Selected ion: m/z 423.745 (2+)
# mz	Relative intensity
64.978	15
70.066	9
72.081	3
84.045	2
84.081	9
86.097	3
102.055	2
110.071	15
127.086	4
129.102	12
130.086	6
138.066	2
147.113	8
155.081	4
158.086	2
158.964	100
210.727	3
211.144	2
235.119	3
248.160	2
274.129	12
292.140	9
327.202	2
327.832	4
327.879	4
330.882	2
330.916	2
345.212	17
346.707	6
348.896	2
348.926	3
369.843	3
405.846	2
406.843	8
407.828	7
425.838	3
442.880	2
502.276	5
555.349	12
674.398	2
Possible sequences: {"GPHPLPTK": 0.99}
PTMs: none
Chemical formula: C39H63N11O10
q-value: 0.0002
Protein: Small ribosomal subunit protein uS10 (rps10p, A0A060HK55)
Location: 37-44
Species: Nitrososphaera viennensis
Observed mass: 845.475 Da
Peaks accounted for: 70.066 is immonium P, 84.081 is immonium K-NH3, 86.097 is immonium L/I, 110.071 is immonium H, 127.086 is a2, 129.102 is y1-H2O, 130.086 is y1-NH3, 147.113 is y1, 155.081 is b2, 248.160 is y2, 274.129 is b3-H2O, 292.140 is b3, 327.202 is y3-H2O, 345.212 is y3, 346.707 is y6++, 502.276 is b5, 555.349 is y5, 674.398 is y6-H2O

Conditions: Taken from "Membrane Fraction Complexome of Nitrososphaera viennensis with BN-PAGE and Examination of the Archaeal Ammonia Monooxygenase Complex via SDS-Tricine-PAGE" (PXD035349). Sample organism: Nitrososphaera viennensis EN76. The study characterises the membrane protein complexes of the ammonia-oxidizing archaeon Nitrososphaera viennensis to determine the subunit composition of the ammonia monooxygenase (AMO) complex. Membrane proteins from bioreactor-grown cells were separated by blue native PAGE, and gel bands were analysed by proteomics. The main AMO band was further resolved by SDS-Tricine-PAGE, and an AmoC band was digested with trypsin, chymotrypsin or GluC to distinguish AmoC homologs. Conditions of this sample: strain: EN76; material: membrane fraction; medium: freshwater medium with ammonium chloride and pyruvate; setting: continuous bioreactor culture; extract: n-dodecyl-beta-D-maltoside solubilised membrane proteins, gel bands. Protease used: trypsin. What were the spectra measured on? Q Exactive HF. Charge deconvolution was applied to those fragments whose charge was readable.